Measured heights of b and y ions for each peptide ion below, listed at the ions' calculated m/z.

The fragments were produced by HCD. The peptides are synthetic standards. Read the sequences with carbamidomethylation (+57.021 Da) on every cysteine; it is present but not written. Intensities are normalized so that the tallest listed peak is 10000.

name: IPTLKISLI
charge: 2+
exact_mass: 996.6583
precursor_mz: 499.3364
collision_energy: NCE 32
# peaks
(132.102,1935) [y1+];(211.144,859) [b2+];(245.186,617) [y2+];(277.189,80) [b5++];(312.192,590) [b3+];(332.218,120) [y3+]
(377.247,1096) [b7++];(425.276,215) [b4+];(433.789,634) [b8++];(442.794,10000) [y8++];(445.302,147) [y4+];(553.371,1525) [b5+]
(573.397,1078) [y5+];(666.455,322) [b6+];(686.481,1707) [y6+];(753.487,2283) [b7+];(787.529,2751) [y7+];(866.571,547) [b8+]
(884.582,1681) [y8+]
END

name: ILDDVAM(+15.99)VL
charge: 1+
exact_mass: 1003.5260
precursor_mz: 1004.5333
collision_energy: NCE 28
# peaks
(378.206,6851) [y3+];(449.243,6323) [y4+];(457.229,5469) [b4+];(556.298,4526) [b5+];(627.335,9478) [b6+];(774.370,10000) [b7+]
(873.439,9204) [b8+]
END

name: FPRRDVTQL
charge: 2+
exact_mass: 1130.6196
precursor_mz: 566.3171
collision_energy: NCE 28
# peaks
(132.102,1444) [y1+];(260.160,2338) [y2+];(336.682,10000) [b5++];(386.217,2954) [b6++];(436.741,5513) [b7++];(444.257,1676) [y7++]
(500.770,9722) [b8++];(672.358,3604) [b5+];(731.405,1669) [y6+]
END

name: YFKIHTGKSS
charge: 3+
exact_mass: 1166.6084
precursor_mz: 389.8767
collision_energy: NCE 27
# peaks
(106.050,6221) [y1+];(193.082,2255) [y2+];(308.656,1554) [y6++];(378.198,2260) [y4+];(429.246,4065) [y8++];(479.246,2666) [y5+]
(488.274,1449) [b8++];(502.780,10000) [y9++];(616.305,2180) [y6+];(729.389,2805) [y7+]
END

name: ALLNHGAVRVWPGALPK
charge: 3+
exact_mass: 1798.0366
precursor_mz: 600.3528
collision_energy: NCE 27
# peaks
(147.113,1442) [y1+];(185.128,4797) [b2+];(244.166,10000) [y2+];(291.684,243) [y6++];(298.213,1017) [b3+];(357.250,470) [y3+]
(388.724,2256) [b8++];(412.255,614) [b4+];(466.775,505) [b9++];(512.309,298) [y9++];(516.309,435) [b10++];(549.314,1207) [b5+]
(561.843,194) [y10++];(582.361,1462) [y6+];(597.361,222) [y11++];(606.336,235) [b6+];(609.349,1588) [b11++];(625.872,5146) [y12++]
(677.373,461) [b7+];(686.386,2534) [b13++];(694.401,5366) [y13++];(721.904,7485) [b14++];(751.423,7554) [y14++];(768.440,237) [y7+]
(776.441,612) [b8+];(778.446,9526) [b15++];(807.965,9702) [y15++];(864.507,383) [y16++];(1217.690,494) [b11+];(1371.764,383) [b13+]
END

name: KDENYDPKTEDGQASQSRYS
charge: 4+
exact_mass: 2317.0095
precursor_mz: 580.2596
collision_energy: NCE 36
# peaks
(106.050,3048) [y1+];(244.129,889) [b2+];(269.113,659) [y2+];(320.656,427) [y5++];(364.172,1074) [y6++];(373.172,874) [b3+]
(383.156,406) [b6++];(399.691,355) [y7++];(425.214,1102) [y3+];(487.215,1641) [b4+];(492.231,233) [y9++];(495.730,211) [b8++]
(507.555,266) [b13+++];(512.246,10000) [y4+];(546.254,806) [b9++];(560.245,210) [b15+++];(610.775,1184) [b10++];(611.275,902) [y16+++]
(640.305,7900) [y5+];(649.289,360) [y17+++];(650.278,2111) [b5+];(668.289,2283) [b11++];(692.303,600) [y18+++];(696.799,1803) [b12++]
(727.337,9012) [y6+];(738.330,1183) [b19+++];(760.829,1805) [b13++];(765.305,9856) [b6+];(777.363,679) [y14++];(796.347,632) [b14++]
(798.374,4144) [y7+]
END

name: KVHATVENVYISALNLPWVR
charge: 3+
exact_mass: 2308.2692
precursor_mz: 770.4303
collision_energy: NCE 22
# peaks
(175.119,1073) [y1+];(274.187,294) [y2+];(440.238,581) [b8++];(460.267,518) [y3+];(489.772,3086) [b9++];(528.303,427) [y9++]
(557.319,10000) [y4+];(571.304,4517) [b10++];(584.846,341) [y10++];(627.846,5347) [b11++];(666.377,264) [y11++];(670.404,2124) [y5+]
(671.362,2659) [b12++];(706.880,3391) [b13++];(763.422,4202) [b14++];(765.425,3381) [b7+];(784.446,6187) [y6+];(820.444,2913) [b15++]
(876.986,5488) [b16++];(879.468,248) [b8+];(897.531,4622) [y7+];(925.512,263) [b17++];(968.568,1901) [y8+];(978.537,1797) [b9+]
(1055.600,4253) [y9+];(1068.086,526) [b19++];(1141.600,1387) [b10+];(1168.684,1503) [y10+];(1254.684,431) [b11+];(1331.747,634) [y11+]
END

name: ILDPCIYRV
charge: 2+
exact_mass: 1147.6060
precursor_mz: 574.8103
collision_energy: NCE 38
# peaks
(118.086,81) [y1+];(227.175,829) [b2+];(274.187,246) [y2+];(342.202,348) [b3+];(355.686,78) [y5++];(404.213,1057) [y6++]
(437.251,864) [y3+];(550.335,1217) [y4+];(710.365,2225) [y5+];(807.418,10000) [y6+];(922.445,1119) [y7+];(1035.529,399) [y8+]
END

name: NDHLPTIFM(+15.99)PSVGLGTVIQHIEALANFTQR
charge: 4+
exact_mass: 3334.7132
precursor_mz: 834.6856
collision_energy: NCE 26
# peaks
(175.119,462) [y1+];(367.136,372) [b3+];(469.740,1289) [b8++];(480.220,969) [b4+];(543.258,2363) [b9++];(635.300,427) [b11++]
(665.337,452) [y5+];(713.345,463) [b13++];(736.374,1204) [y6+];(751.078,3230) [y21+++];(770.915,456) [y13++];(791.405,2722) [b7+]
(820.449,1038) [y14++];(849.458,569) [y7+];(870.973,461) [y15++];(899.484,4998) [y16++];(920.495,486) [y8+];(938.473,2522) [b8+]
(956.026,2296) [y17++];(984.537,9795) [y18++];(1034.071,2389) [y19++];(1049.537,1140) [y9+];(1077.587,374) [y20++];(1085.508,3538) [b9+]
(1126.113,10000) [y21++]
END

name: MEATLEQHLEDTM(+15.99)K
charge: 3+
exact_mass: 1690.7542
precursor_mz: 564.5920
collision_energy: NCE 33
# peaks
(147.113,2554) [y1+];(261.090,10000) [b2+];(294.148,1473) [y2+];(332.127,1880) [b3+];(395.196,2966) [y3+];(433.175,314) [b4+]
(445.208,949) [y7++];(509.237,706) [y8++];(510.223,1481) [y4+];(527.255,405) [b9++];(573.758,1523) [y9++];(630.300,3015) [y10++]
(639.265,2032) [y5+];(680.824,2786) [y11++];(716.343,5898) [y12++];(752.349,2402) [y6+];(780.864,2220) [y13++];(889.408,2510) [y7+]
(1017.467,848) [y8+];(1146.510,1250) [y9+];(1259.594,489) [y10+]
END